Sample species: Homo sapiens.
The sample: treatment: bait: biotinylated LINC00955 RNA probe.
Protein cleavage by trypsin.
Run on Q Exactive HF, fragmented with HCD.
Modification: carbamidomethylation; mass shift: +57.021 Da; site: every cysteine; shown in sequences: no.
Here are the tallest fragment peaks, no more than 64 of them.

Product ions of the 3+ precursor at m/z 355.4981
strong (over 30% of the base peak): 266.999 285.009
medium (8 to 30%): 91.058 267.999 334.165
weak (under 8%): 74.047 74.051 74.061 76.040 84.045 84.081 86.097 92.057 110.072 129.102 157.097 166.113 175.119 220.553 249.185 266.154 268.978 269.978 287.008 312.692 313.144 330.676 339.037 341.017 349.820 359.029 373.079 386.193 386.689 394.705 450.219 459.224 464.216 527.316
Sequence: M[Oxidation]EQEAERR [probable]
Mods: oxidation on M1; Formula: C40H69N15O17S; Share of listed intensity explained: 11%; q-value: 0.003; Source protein: RNA-binding protein 25 (RBM25, P49756); Residues: 565-572
Interpreted peaks: y1 = 175.119, y2^2+ = 166.113, y4^2+ = 266.154, y5^2+ = 330.676, y6^2+ = 394.705, y7^2+ = 459.224, y6-NH3^2+ = 386.193, y7-H2O^2+ = 450.219, precursor-CH4SO^3+ = 334.165, precursor-NH3^3+ = 349.820, imm(E-H2O) = 84.045